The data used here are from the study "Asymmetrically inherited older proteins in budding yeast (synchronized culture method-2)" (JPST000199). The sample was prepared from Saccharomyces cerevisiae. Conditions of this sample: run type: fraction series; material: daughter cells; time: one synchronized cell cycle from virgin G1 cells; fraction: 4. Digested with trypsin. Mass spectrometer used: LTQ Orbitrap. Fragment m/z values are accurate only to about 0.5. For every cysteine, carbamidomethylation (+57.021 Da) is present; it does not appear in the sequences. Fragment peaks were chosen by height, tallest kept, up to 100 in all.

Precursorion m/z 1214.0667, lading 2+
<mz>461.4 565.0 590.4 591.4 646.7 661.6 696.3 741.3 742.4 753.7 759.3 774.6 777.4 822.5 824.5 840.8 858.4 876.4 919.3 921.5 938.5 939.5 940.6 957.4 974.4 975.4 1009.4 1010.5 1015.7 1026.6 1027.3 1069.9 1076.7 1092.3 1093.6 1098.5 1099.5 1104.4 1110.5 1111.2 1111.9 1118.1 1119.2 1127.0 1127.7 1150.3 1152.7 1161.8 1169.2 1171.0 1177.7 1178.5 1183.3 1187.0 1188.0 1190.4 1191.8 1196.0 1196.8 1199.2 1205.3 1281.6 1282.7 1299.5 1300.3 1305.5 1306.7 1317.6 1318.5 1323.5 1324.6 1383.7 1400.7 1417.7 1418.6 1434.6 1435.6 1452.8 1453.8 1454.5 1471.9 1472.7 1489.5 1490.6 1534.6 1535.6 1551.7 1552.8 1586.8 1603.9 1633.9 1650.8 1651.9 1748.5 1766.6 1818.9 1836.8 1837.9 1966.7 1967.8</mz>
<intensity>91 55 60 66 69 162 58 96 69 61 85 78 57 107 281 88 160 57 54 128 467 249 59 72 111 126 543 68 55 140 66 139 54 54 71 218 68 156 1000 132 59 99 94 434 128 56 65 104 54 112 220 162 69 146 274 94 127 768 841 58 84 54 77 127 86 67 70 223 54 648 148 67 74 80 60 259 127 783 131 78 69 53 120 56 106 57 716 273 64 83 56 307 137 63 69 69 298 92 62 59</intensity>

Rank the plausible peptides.
SSGGSSQGEVVENVTANYAEDAKK
Probability correct: 0.99
Other contenders: nothing close

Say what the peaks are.
1110.5 y10
1452.8 y13
1551.7 y14
1323.5 y12
1009.4 y9
938.5 y8
1127.0 y22++
1650.8 y15
1836.8 y17
824.5 y7
1552.8 y14 13C
1434.6 y13-H2O
939.5 y8 13C
1317.6 b14
1098.5 y21++
858.4 b10-H2O
1104.4 b12
1324.6 y12 13C
1026.6 y19++
1069.9 y20++
1651.9 y15 13C
1453.8 y13 13C
921.5 y8-NH3
1299.5 b14-H2O
1435.6 y13-H2O 13C
975.4 b11
1489.5 b16
1534.6 y14-NH3
1118.1 y22-H2O++
461.4 y4
1300.3 b14-H2O 13C
759.3 b9-H2O
1205.3 parent-H2O++
1603.9 b17
1400.7 b15-H2O
957.4 b11-H2O
1306.7 y12-NH3
1818.9 y17-H2O
1766.6 b18
1010.5 y9 13C
1305.5 y12-H2O
591.4 b7
1586.8 b17-NH3
1966.7 b20
590.4 y5
1967.8 b20 13C
777.4 b9
876.4 b10
1535.6 y14-NH3 13C
1490.6 b16 13C
1318.5 b14 13C

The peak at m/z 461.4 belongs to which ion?
The peak at m/z 461.4 is the ion y4, which here means the last 4 residues (DAKK), charge 1+.

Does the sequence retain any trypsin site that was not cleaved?
1, namely after K23.

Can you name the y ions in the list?
y4, y5, y7, y8, y9, y10, y12, y13, y14, y15, y17, y19, y20, y21 and y22.

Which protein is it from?
L-2-aminoadipate reductase (LYS2, P07702), residues 921 to 944.